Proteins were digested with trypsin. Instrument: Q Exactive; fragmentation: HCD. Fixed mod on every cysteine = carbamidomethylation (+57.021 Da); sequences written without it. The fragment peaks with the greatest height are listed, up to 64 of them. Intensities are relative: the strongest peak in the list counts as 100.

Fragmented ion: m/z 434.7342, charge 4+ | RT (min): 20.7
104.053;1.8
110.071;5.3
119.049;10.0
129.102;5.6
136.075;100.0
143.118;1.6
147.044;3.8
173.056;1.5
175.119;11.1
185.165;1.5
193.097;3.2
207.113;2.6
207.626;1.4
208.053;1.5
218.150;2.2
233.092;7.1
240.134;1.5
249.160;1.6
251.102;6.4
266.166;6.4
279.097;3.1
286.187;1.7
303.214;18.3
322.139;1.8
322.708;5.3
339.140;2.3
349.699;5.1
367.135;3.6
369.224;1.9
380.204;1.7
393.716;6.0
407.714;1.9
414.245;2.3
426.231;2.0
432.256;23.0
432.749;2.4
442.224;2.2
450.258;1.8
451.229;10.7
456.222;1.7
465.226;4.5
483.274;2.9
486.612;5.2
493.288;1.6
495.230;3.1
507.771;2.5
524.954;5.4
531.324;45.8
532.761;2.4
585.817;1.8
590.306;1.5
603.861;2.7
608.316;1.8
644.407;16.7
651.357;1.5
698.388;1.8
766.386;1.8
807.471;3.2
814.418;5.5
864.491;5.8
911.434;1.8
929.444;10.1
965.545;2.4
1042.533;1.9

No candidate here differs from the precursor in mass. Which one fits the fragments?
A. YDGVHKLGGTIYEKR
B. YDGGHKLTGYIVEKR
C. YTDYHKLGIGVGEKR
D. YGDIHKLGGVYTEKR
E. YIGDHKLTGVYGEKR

B (YDGGHKLTGYIVEKR).

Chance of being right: 0.99
Peak identities:
ion	m/z
y1	175.119
y2	303.214
y3	432.256
y4	531.324
y4²⁺	266.166
y5	644.407
y5²⁺	322.708
y6	807.471
y7	864.491
y7²⁺	432.749
y8	965.545
y8²⁺	483.274
y10²⁺	603.861
y13³⁺	486.612
y14³⁺	524.954
b2	279.097
b9	929.444
b9²⁺	465.226
y2-NH3	286.187
y3-H2O	414.245
y3-H2O²⁺	207.626
b9-H2O	911.434
b9-H2O²⁺	456.222
a2	251.102
DG internal	173.056
TGY internal	322.139
DGGH internal	367.135
GGHK internal	380.204
immonium H	110.071
immonium Y	136.075